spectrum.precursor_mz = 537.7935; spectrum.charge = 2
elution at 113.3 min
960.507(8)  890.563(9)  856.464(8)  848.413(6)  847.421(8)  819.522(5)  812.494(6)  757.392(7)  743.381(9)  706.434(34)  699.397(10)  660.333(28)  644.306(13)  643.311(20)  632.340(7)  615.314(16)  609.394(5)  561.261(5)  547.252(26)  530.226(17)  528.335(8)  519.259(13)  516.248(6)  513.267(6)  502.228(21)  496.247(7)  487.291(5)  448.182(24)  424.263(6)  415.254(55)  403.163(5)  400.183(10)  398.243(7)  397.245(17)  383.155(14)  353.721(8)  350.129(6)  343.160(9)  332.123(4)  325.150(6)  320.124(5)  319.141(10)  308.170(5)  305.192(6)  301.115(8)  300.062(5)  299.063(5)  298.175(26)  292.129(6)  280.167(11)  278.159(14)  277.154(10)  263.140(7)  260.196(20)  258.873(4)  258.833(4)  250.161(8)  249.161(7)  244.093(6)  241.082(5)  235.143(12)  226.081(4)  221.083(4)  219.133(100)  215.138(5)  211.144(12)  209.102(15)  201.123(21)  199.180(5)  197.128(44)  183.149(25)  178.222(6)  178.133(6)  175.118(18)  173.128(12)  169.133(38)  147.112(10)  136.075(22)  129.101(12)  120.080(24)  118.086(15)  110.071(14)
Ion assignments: y1 +V (118.086), y2 +T (219.133), y4 +PV (415.254), y5 +I (528.335), b3 +FGN (319.141), b4 +E (448.182), b5 +V (547.252), b6 +I (660.333), b7 +P (757.392), b8 +V (856.464), y2-H2O (201.123), y4-H2O (397.245), y6-H2O (609.394), b5-NH3 (530.226), b6-NH3 (643.311), a5 (519.259), a6 (632.340), internal-PVT-H2O (280.167), internal-PVT (298.175), internal-GNE (301.115), internal-NEV-H2O (325.150), internal-NEV (343.160), internal-GNEV (400.183), immonium F (120.080)
Best candidate: FGNEVIPVTV
Posterior probability: 99%
Modified residues: none | Chemical formula: C50H79N11O15 | Precursor error: -3.0 ppm | Bonds covered: 7 of 9 | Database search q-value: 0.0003 | Specificity: one end was not made by the enzyme | Residues the ladder does not order: F1-N3

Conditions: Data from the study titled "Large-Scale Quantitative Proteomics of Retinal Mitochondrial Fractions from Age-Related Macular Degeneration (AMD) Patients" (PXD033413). Source organism: Homo sapiens. Sample details: material: retinal pigment epithelium, organelle-enriched fraction; clinical group: early AMD (Minnesota Grading System stage 2). Proteins were digested with trypsin. Recorded on Orbitrap Fusion Lumos.